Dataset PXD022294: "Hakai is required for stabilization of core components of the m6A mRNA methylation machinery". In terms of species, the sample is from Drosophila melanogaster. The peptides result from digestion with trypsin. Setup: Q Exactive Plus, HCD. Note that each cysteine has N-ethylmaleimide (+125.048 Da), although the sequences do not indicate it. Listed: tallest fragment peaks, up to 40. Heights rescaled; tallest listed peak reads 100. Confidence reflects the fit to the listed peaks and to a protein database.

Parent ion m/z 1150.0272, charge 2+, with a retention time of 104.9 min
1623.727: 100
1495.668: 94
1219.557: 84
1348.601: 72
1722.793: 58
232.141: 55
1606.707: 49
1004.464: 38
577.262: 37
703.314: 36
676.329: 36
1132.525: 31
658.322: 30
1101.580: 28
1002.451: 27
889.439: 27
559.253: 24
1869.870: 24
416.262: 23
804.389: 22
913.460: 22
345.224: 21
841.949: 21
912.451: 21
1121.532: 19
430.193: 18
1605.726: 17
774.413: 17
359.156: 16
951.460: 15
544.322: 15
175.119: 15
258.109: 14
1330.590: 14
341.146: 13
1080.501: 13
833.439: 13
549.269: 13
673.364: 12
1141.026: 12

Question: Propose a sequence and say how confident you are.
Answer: {"ATGEAFVQFESQDDTEQALGR": "firm"}

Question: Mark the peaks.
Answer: 175.119 (y1+); 232.141 (y2+); 258.109 (internal-EQ); 341.146 (b4-H2O+); 345.224 (y3+); 359.156 (b4+); 416.262 (y4+); 430.193 (b5+); 544.322 (y5+); 549.269 (a6+); 559.253 (b6-H2O+); 577.262 (b6+); 658.322 (b7-H2O+); 673.364 (y6+); 676.329 (b7+); 774.413 (y7+); 804.389 (b8+); 889.439 (y8+); 951.460 (b9+); 1004.464 (y9+); 1080.501 (b10+); 1132.525 (y10+); 1141.026 (precursor-H2O++); 1219.557 (y11+); 1330.590 (y12-H2O+); 1348.601 (y12+); 1495.668 (y13+); 1605.726 (y14-H2O+); 1606.707 (y14-NH3+); 1623.727 (y14+); 1722.793 (y15+); 1869.870 (y16+)

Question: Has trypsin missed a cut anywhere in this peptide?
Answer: Zero missed sites.

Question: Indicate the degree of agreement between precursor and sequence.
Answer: The deviation from the calculated m/z of 1150.0273 is -0.1 ppm.

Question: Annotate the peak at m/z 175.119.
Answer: The peak at m/z 175.119 is y1+: the last residue (R), charge 1+.